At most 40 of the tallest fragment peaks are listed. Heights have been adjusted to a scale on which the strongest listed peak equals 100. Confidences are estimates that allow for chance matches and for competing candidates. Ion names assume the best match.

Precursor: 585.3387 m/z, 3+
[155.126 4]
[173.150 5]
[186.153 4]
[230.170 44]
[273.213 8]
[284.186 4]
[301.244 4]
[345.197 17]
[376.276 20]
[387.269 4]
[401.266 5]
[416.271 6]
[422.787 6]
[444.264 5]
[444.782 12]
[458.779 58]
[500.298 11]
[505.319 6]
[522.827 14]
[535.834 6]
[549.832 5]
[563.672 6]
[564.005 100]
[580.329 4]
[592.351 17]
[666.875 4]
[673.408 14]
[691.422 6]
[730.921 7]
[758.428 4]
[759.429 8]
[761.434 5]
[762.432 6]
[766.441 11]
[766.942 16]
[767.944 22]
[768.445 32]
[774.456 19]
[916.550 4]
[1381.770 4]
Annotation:
376.28  y1+ +K[TMT6plex]
505.32  y2+ +E
592.35  y3+ +S
691.42  y4+ +V
345.20  b1+ +[TMT6plex]-D
444.26  b2+ +V
401.27  b3++ +K[TMT6plex]
916.55  b4+ +D
458.78  b4++
673.41  y4-H2O+
774.46  y5-CH4SO+
416.27  a2+
564.01  parent-CH4SO+++
230.17  cleaved tag
Peptide: [TMT6plex]-DVK[TMT6plex]DM[Oxidation]VSEK[TMT6plex]
Chance of being right: 0.99
Modifications: a TMT 6/10/11-plex tag on the N-terminus, a TMT 6/10/11-plex tag on K3, oxidation on M5 and a TMT 6/10/11-plex tag on K9
Elemental formula: C67[13C]12H135N14[15N]3O24S
Monoisotopic mass: 1752.9900 Da
Mass error: +2.4 ppm
Matched intensity: 60%
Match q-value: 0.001
Protein match: Nebulin (Neb, A0A571BF58)
Organism: Mus musculus
Observed mass: 1752.994 Da
Residues whose order the peaks leave open: none

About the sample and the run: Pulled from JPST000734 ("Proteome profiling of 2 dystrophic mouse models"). The sample was obtained from Mus musculus. Sample details: strain: C57BL/6 background; material: tibialis anterior muscle; health: mixed: healthy and Duchenne muscular dystrophy models; time: 16 weeks of age; multiplexed genotypes: wild type, mdx, mdx52 (3 mice each); fraction: IEF fraction 53. The enzyme used for digestion was trypsin. Note that the data were acquired on Q Exactive with HCD fragmentation.